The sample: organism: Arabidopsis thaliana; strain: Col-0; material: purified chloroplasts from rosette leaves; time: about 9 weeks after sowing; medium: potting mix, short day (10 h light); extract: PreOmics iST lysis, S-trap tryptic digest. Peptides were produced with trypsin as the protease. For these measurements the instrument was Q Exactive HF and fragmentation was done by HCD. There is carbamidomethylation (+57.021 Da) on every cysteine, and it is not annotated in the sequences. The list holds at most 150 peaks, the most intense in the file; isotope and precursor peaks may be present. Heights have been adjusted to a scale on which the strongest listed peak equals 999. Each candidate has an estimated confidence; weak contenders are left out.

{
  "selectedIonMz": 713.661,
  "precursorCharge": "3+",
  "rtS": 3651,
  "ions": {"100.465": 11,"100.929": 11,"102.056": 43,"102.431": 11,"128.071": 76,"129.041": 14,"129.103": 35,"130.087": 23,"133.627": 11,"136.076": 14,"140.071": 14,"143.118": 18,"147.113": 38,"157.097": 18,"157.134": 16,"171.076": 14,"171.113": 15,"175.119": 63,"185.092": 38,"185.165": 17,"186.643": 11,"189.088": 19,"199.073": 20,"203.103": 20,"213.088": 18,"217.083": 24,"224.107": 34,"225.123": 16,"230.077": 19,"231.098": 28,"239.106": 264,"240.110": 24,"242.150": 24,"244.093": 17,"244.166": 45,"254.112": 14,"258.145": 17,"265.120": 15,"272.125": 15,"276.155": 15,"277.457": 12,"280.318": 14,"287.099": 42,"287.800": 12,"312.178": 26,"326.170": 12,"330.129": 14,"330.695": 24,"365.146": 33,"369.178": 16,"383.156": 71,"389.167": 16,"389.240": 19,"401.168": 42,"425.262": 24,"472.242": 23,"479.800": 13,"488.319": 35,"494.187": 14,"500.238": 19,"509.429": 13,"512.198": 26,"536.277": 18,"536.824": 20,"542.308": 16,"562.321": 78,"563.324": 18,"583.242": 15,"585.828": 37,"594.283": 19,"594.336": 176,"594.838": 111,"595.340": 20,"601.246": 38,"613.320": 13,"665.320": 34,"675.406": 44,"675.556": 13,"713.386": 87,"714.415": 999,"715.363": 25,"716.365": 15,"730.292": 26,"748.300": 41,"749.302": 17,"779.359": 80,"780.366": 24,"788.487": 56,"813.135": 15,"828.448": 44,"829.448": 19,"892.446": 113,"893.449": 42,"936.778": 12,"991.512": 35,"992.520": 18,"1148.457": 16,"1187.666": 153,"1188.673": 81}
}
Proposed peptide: ETSTEAEPSSEVLNEM[Oxidation]IEK 99%
Modified residues: oxidation on M16 | Elemental formula: C87H143N21O39S | Share of listed intensity explained: 23% | Bond coverage: 10 of 18 | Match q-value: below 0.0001 | Observed mass: 2137.961 Da | Residues whose order the peaks leave open: E1-T2, S3-E7, P8-E11
Fragment ions:
a1	102.06
y1-H2O	129.10
y1-NH3	130.09
y1	147.11
a2	203.10
b2-H2O	213.09
b2	231.10
internal PSS-H2O	254.11
y2-H2O	258.15
internal PSS	272.13
y2	276.16
internal EAE	330.13
internal STEA	389.17
y3	389.24
b4-H2O	401.17
internal PSSEV	500.24
y4	536.28
b6-H2O	601.25
internal PSSEVL	613.32
y5	665.32
y6-CH4SO	715.36
y6-CH4SO M+1	716.37
b7-H2O	730.29
b7	748.30
b7 M+1	749.30
y6	779.36
y6 M+1	780.37
y7-CH4SO	828.45
y7-CH4SO M+1	829.45
y7	892.45
y7 M+1	893.45
y8	991.51
y8 M+1	992.52
b11	1148.46